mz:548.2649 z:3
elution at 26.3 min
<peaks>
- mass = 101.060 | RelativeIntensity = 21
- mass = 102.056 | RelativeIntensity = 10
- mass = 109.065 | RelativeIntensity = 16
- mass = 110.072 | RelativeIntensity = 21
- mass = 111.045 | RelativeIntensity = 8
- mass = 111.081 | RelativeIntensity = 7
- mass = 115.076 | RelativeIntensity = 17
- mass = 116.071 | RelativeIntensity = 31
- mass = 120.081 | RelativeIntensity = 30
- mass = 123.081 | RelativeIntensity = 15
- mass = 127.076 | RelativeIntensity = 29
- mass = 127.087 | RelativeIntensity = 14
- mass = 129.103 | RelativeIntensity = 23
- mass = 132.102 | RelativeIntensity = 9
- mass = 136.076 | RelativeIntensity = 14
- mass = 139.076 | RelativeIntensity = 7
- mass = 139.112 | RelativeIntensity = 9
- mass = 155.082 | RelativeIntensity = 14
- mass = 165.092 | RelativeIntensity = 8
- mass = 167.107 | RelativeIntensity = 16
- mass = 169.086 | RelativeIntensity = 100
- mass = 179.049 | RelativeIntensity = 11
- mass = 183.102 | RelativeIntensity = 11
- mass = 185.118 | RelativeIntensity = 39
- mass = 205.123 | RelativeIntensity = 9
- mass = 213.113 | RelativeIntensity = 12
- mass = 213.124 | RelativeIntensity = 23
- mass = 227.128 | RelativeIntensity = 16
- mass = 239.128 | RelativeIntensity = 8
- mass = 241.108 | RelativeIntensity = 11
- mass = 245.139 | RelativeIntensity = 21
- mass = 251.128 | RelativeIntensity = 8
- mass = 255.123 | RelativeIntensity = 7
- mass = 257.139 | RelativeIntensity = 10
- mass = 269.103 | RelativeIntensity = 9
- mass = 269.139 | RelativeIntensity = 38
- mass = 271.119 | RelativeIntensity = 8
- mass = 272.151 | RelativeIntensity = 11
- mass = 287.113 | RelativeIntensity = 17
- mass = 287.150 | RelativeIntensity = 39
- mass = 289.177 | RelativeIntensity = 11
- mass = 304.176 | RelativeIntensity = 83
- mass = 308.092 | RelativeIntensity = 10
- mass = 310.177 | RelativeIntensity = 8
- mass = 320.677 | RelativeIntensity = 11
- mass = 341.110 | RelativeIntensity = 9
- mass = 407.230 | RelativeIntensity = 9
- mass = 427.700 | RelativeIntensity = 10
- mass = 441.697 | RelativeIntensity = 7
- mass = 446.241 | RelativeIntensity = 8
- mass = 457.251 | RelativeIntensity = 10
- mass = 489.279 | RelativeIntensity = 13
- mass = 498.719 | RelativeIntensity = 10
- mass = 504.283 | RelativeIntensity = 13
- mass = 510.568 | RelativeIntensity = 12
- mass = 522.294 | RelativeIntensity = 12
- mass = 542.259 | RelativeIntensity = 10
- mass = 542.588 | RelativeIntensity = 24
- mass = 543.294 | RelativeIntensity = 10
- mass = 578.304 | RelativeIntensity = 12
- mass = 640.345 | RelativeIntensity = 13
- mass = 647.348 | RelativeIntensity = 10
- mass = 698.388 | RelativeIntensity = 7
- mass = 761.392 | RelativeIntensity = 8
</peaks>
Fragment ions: {"132.10": "y1 +I", "489.28": "y5", "647.35": "y7 +GT", "761.39": "y8 +N", "578.30": "y11^2+ +TRH", "341.11": "b4", "441.70": "b8^2+", "498.72": "b9^2+ +N", "542.26": "p-18^3+", "542.59": "p-17^3+", "110.07": "imm H", "120.08": "imm F"}
Hits:
  (pyro)-QGGDFTRHNGTGGRSI 0.90
Modifications: cyclisation to pyroglutamate on the N-terminus
Error: +7.4 ppm
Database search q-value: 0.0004
Source protein: Peptidyl-prolyl cis-trans isomerase A (Ppia, P17742)
Position in protein: 63-78
Observed mass: 1641.773 Da
Order taken from the database: Q1-D4, T6-H8, G10-T11, G12-S15

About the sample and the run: The sample originates from Mus musculus. Sample conditions: material: brain; strain: C57BL/KS; genotype: Lepr db/+; health: lean control; time: age 15 weeks. Protease treatment was omitted before the peptides were measured. Peptides were fragmented with HCD.